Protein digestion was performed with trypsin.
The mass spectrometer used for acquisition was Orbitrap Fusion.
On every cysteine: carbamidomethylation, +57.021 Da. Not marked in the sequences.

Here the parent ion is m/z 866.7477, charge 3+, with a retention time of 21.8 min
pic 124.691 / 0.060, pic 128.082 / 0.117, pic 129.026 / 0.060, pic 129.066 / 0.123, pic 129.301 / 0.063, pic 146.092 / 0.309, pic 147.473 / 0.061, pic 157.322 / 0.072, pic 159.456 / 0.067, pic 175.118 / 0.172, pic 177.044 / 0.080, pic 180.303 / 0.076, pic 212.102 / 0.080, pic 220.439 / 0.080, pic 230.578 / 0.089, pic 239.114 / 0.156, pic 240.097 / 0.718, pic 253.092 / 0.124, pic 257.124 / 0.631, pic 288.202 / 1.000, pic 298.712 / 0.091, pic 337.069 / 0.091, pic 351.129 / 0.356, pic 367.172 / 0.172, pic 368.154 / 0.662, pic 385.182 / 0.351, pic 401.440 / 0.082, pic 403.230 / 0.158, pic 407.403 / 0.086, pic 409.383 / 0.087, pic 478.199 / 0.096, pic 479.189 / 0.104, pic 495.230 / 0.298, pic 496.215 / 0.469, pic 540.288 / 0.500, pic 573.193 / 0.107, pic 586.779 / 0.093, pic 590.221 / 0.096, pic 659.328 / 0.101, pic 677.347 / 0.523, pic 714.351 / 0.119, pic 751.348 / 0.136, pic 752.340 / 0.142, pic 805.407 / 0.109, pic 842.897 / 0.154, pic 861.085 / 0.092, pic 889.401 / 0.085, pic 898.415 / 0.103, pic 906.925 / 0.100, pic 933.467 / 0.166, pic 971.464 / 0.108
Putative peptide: QQQQQQQQQQQQQQQHHDLR
Assignment confidence: 99%
Mods: none
Calculated mass: 2597.2192 Da
Precursor mass error: +0.8 ppm
Share of listed intensity explained: 69%
Bond coverage: 10 of 19
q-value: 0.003
Peptide ends: one end was not made by the enzyme
Order not shown by the fragments: none
What each peak is:
| m/z | ion |
|---|---|
| 175.118 | y1 |
| 239.114 | b2-H2O |
| 240.097 | b2-NH3 |
| 253.092 | internal HD |
| 257.124 | b2 |
| 288.202 | y2 |
| 367.172 | b3-H2O |
| 368.154 | b3-NH3 |
| 385.182 | b3 |
| 403.230 | y3 |
| 495.230 | b4-H2O |
| 496.215 | b4-NH3 |
| 540.288 | y4 |
| 586.779 | y9-NH3 2+ |
| 659.328 | y10 2+ |
| 677.347 | y5 |
| 714.351 | y11-H2O 2+ |
| 751.348 | b6-H2O |
| 805.407 | y6 |
| 842.897 | y13-NH3 2+ |
| 906.925 | y14-NH3 2+ |
| 933.467 | y7 |